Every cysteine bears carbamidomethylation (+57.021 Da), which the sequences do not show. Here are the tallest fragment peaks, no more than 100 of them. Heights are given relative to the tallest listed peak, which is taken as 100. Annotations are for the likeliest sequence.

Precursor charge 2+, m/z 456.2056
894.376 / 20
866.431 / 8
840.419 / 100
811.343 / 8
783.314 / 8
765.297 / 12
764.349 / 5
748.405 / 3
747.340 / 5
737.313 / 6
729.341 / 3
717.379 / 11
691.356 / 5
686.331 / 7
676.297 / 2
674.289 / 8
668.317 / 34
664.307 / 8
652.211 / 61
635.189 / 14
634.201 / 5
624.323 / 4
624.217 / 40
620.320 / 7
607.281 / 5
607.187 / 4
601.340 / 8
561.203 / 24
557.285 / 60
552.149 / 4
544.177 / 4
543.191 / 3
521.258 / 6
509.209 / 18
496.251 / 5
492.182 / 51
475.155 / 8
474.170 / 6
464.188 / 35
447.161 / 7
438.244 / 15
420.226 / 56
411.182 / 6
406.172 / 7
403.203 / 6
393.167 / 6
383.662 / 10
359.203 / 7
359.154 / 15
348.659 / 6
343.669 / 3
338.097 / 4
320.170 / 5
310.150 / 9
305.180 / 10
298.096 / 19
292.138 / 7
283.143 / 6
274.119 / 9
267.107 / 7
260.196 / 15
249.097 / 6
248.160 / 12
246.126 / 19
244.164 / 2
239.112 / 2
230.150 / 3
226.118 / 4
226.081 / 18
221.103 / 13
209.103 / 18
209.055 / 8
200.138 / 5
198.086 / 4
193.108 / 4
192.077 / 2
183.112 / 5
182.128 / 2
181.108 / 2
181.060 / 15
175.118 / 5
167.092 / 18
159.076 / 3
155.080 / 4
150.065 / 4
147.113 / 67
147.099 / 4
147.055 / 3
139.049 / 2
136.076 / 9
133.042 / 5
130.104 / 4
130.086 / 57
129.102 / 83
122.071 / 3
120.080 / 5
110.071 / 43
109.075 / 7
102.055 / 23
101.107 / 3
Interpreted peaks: [(129.102, "y1-H2O+"), (147.113, "y1+"), (652.211, "b5+"), (557.285, "y4+"), (130.086, "y1-NH3+"), (420.226, "y3+"), (492.182, "b4+"), (110.071, "immonium H"), (624.217, "a5+"), (464.188, "a4+"), (668.317, "y5-H2O+"), (102.055, "immonium E"), (226.081, "b2+"), (260.196, "y2+"), (635.189, "b5-NH3+"), (765.297, "b6+"), (475.155, "b4-NH3+"), (209.055, "b2-NH3+"), (686.331, "y5+"), (403.203, "y3-NH3+"), (411.182, "internal HCL"), (474.170, "b4-H2O+"), (133.042, "immonium C(cam)"), (634.201, "b5-H2O+"), (130.104, "y1-H2O+ iso1"), (198.086, "a2+"), (338.097, "b3-NH3+"), (101.107, "immonium K"), (343.669, "y5++")]
Possible identities:
* (-17.03)-QNEHCLK: 0.99
Formula: C37H58N12O13S
Mass error: -0.1 ppm
Matched intensity: 54%
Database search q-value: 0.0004

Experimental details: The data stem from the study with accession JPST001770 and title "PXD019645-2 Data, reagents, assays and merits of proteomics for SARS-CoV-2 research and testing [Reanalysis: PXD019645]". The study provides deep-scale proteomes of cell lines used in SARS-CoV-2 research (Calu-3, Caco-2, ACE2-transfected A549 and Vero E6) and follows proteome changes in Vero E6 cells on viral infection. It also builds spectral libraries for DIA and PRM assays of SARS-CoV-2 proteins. Peptides were generated by digestion with trypsin. Tandem mass spectra were obtained on Orbitrap Fusion Lumos.